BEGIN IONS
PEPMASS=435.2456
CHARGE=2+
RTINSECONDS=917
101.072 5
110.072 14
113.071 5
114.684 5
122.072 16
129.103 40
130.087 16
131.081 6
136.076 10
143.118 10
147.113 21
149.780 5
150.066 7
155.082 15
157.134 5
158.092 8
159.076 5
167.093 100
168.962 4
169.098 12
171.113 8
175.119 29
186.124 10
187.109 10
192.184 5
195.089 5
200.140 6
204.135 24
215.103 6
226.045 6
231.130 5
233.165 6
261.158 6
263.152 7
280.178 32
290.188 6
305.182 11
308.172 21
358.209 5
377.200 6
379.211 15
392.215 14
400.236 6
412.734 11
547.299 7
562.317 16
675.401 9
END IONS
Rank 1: [Carbamidomethyl]-HIAVSTGK (75%) / H[Carbamidomethyl]IAVSTGK (15%)
Observed mass: 868.477 Da
Matched peaks (best match): 147.113 [y(1)], 204.135 [y(2)], 305.182 [y(3)], 392.215 [y(4)], 562.317 [y(6)], 675.401 [y(7)], 195.089 [b(1)], 308.172 [b(2)], 379.211 [b(3)], 129.103 [y(1)-H2O], 130.087 [y(1)-NH3], 186.124 [y(2)-H2O], 187.109 [y(2)-NH3], 547.299 [b(5)-H2O], 167.093 [a(1)], 280.178 [a(2)], 131.081 [internal TG-CO], 143.118 [internal AV-CO], 159.076 [internal TG], 171.113 [internal AV], 110.072 [Imm-H]

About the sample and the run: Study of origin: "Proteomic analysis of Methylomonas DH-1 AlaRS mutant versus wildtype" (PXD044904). The sample was taken from Methylomonas sp. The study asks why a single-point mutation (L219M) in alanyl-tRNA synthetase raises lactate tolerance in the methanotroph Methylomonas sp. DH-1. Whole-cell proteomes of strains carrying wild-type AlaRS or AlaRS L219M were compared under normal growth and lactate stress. Recorded for this sample: strain: DH-1; material: cells; medium: nitrate mineral salts medium with 20% methane. The peptides come from proteins digested with trypsin. MS instrument: Q Exactive Plus | fragmentation: HCD.